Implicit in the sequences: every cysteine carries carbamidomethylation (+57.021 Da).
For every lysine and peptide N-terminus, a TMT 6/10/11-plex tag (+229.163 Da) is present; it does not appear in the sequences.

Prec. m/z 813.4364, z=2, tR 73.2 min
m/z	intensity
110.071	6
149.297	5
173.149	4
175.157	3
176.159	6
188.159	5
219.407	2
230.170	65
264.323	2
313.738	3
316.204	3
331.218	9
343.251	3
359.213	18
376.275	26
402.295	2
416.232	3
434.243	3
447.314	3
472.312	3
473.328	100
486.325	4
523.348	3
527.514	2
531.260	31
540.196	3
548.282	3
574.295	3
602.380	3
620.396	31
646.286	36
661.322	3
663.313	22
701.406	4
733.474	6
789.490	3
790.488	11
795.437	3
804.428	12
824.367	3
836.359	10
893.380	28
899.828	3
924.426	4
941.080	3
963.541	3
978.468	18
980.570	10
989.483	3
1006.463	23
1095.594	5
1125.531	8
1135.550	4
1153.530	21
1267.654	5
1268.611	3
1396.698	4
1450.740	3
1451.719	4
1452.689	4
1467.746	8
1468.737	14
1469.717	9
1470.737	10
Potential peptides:
* EGDDW[Trp->Kynurenin]GIFPK - high
Chemical formula: C69[13C]8H114N14[15N]2O22
Error: +4.9 ppm
Explained intensity: 72%
Cleavages seen: 9 of 9
Order not fixed by the main ion series: none
Fragment assignments: 473.328 = y2, 230.170 = intact tag, 646.286 = b4, 620.396 = y3, 531.260 = b3, 893.380 = b6, 376.275 = y1, 1006.463 = b7, 1153.530 = b8, 359.213 = b1, 978.468 = a7, 804.428 = p-H2O 2+, 790.488 = y5, 980.570 = y6, 836.359 = b5, 331.218 = a1, 1125.531 = a8, 733.474 = y4, 1267.654 = y9, 1095.594 = y7, 963.541 = y6-NH3, 416.232 = b2, 602.380 = y3-H2O

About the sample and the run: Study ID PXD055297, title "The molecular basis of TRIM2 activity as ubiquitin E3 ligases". Species listed for the study: Homo sapiens and Mus musculus. Lysis, reduction/alkylation, SP3 trypsin digestion, TMT isobaric labelling, pooling, offline high pH reversed-phase fractionation; nanoLC C18 with DDA on Orbitrap Fusion Lumos, positive mode. Enzyme used for proteolysis: trypsin. The peptide ions were fragmented by HCD.